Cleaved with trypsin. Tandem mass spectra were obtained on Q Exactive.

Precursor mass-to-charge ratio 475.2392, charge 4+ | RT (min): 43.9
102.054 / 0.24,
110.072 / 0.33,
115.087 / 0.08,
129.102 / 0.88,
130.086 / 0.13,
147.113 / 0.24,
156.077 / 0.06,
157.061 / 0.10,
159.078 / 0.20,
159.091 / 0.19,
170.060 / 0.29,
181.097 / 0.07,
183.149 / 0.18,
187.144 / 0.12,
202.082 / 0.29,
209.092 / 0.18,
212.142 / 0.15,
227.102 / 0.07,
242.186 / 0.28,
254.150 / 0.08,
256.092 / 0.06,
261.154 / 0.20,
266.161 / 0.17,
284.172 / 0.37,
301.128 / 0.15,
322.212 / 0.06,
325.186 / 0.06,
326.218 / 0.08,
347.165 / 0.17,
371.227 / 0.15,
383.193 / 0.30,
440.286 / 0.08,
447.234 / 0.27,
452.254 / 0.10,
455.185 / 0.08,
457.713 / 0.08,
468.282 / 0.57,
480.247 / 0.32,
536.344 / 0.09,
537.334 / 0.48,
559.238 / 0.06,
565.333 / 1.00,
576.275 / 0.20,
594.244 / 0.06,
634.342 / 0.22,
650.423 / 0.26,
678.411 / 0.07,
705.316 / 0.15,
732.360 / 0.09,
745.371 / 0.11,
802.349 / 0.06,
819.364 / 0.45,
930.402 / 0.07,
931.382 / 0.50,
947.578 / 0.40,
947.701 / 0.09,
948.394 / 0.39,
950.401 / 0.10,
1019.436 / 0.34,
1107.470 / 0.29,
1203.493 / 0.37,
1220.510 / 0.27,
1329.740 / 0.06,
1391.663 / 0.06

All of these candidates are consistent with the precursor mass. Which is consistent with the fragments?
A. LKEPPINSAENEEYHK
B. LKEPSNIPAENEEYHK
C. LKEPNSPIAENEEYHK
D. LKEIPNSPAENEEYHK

Chosen: A (LKEPPINSAENEEYHK).

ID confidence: 99%
Fragment assignments:
y(1) 147.11
y(2) 284.17
y(3) 447.23
y(4) 576.28
y(5) 705.32
y(6) 819.36
y(7) 948.39
y(8) 1019.44
y(10) 1220.51
b(2) 242.19
b(3) 371.23
b(4) 468.28
b(5) 565.33
b(6) 678.41
y(1)-H2O 129.10
y(1)-NH3 130.09
y(2)-H2O 266.16
y(6)-NH3 802.35
y(7)-H2O 930.40
y(7)-NH3 931.38
y(10)-NH3 1203.49
a(4) 440.29
a(5) 537.33
a(6) 650.42
int NS 202.08
int EP-H2O 209.09
int EP 227.10
int YH 301.13
int PIN 325.19
E immonium 102.05
H immonium 110.07